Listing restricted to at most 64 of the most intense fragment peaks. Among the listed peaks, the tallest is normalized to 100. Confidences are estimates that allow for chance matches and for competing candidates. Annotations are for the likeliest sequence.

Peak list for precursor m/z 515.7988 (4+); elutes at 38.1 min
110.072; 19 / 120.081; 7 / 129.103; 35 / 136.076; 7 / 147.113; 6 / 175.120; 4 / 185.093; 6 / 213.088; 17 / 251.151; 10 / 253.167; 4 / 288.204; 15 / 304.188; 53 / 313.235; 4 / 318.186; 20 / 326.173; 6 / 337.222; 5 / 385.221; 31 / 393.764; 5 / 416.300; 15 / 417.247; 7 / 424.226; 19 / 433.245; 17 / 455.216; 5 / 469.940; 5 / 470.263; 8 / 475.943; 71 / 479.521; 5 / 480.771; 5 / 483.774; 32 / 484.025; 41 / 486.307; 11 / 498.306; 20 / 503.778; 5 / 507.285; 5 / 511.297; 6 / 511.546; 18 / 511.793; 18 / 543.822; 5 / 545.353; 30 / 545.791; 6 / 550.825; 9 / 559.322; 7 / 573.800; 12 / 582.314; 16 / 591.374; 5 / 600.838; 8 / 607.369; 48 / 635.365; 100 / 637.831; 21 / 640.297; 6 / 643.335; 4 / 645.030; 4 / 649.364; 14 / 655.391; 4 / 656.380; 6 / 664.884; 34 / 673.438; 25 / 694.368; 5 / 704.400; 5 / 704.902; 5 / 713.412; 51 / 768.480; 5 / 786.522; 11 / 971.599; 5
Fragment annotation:
- y1, 147.113
- y3, 416.300
- y5, 673.438
- y5++, 337.222
- y6, 786.522
- y6++, 393.764
- y8, 971.599
- y8++, 486.307
- y9++, 550.825
- y10++, 607.369
- y11++, 664.884
- y12++, 713.412
- y12+++, 475.943
- y14+++, 559.322
- b3, 385.221
- b4, 498.306
- b5, 635.365
- b5++, 318.186
- b7++, 424.226
- b8++, 480.771
- b10++, 573.800
- b11++, 637.831
- b12++, 694.368
- y1-H2O, 129.103
- y12-H2O++, 704.400
- y12-NH3++, 704.902
- b2-NH3, 253.167
- parent-H2O++++, 511.297
- parent-NH3++++, 511.546
- internal-PD-CO, 185.093
- internal-PD, 213.088
- internal-LH, 251.151
- internal-PDL, 326.173
- internal-PDLE, 455.216
- internal-PDLEGQ, 640.297
- immonium H, 110.072
- parent-NH3++++ isotope, 511.793
Sequence: LRDLHPDLEGQLKELRK
Assignment confidence: 0.99
Lower-ranked matches: none
PTMs: none
Theoretical neutral mass: 2059.1538 Da
Precursor error: +5.9 ppm
Share of listed intensity explained: 68%
Protein: UDP-glucose:glycoprotein glucosyltransferase 1 (UGGT1, Q9NYU2)
Protein positions: 290-306
Neutral mass: 2059.166 Da
Residues the ladder does not order: L1-D3, K13-E14, L15-R16

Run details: Sample: Homo sapiens. Digestion was done with trypsin. Fragmented using HCD.